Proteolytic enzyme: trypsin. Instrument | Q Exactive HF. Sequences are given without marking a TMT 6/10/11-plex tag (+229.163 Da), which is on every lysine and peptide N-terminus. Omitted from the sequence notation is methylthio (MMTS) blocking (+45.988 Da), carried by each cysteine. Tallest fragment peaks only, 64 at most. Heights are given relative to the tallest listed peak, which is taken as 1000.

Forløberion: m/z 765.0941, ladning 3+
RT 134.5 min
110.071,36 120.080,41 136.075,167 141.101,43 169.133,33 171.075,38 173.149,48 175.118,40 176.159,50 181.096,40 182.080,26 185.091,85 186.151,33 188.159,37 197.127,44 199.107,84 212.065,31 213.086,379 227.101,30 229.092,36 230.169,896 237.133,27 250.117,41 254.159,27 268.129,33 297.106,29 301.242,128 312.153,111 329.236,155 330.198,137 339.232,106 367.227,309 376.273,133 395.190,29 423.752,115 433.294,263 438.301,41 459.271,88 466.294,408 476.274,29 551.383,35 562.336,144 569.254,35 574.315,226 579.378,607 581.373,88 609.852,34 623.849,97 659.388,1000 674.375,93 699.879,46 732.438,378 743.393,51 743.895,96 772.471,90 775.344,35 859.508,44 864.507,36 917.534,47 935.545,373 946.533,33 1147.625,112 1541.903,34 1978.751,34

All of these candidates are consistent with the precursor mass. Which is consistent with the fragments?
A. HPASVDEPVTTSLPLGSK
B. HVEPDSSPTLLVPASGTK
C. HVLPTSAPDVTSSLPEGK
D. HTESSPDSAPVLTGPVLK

Best fit: C
b and y ion matches: 2 for A, 3 for B, 17 for C and 2 for D.

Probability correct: 99%
Peak assignments: 110.071 Imm-H; 181.096 PT-H2O internal; 185.091 PD-CO internal; 199.107 PT internal; 213.086 PD internal; 227.101 PE internal; 230.169 intact tag; 312.153 PDV internal; 330.198 y4^2; 339.232 a1; 367.227 b1; 376.273 y1; 423.752 b6-H2O^2; 433.294 y2; 438.301 a2; 459.271 b7-H2O^2; 466.294 b2; 551.383 a3; 562.336 y3; 569.254 PTSAPD internal; 574.315 b9^2; 579.378 b3; 623.849 b10^2; 659.388 y4; 674.375 b11^2; 772.471 y5; 859.508 y6; 864.507 b6; 917.534 b7-H2O; 935.545 b7; 946.533 y7; 1147.625 b9